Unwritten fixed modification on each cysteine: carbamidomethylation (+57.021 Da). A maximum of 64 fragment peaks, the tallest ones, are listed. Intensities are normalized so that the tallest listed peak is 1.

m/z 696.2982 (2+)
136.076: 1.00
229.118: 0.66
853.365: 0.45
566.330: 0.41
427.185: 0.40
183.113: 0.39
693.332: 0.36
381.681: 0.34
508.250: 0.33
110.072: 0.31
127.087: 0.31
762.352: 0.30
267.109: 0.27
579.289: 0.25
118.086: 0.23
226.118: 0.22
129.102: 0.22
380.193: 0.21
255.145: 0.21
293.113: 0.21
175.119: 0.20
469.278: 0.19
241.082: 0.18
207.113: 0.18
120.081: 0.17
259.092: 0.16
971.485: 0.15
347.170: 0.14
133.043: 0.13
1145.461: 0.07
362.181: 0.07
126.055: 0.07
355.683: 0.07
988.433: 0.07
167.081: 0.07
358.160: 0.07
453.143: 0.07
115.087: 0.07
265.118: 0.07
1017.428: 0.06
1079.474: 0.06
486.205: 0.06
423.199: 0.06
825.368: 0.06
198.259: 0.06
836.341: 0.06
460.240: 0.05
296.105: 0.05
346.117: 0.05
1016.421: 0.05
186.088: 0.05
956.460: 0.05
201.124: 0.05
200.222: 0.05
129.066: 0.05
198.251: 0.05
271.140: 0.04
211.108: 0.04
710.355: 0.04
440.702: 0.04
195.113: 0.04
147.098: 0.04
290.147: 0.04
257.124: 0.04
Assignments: y1 118.086, b2 267.109, b3 380.193, b4 508.250, b5 579.289, b5(2+) 290.147, b6 693.332, b6(2+) 347.170, b7 853.365, b7(2+) 427.185, b8 1016.421, b9 1145.461, y2-18 229.118, y3-18 358.160, b3-18 362.181, b7-17 836.341, a7 825.368, a8 988.433, AN internal 186.088, EE-18 internal 241.082, EE internal 259.092, YE-28 internal 265.118, YE internal 293.113, ANC internal 346.117, CYE internal 453.143, imm H 110.072, imm C(cam) 133.043, imm Y 136.076
Sequences that fit:
  HELQANCYEEV (confidence 0.99)
Formula: C58H86N16O22S
Calculated mass: 1390.5823 Da
Error: -0.3 ppm
Explained intensity: 57%
Backbone bonds with an ion: 9 of 10
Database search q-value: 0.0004
Protein match: Cofilin-1 (CFL1, P23528)
Protein positions: 133-143
Specificity: one end was not made by the enzyme
Order taken from the database: H1-E2

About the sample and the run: Derived from Homo sapiens. Proteins were cut into peptides with trypsin. Measurements were performed with Q Exactive HF as the instrument.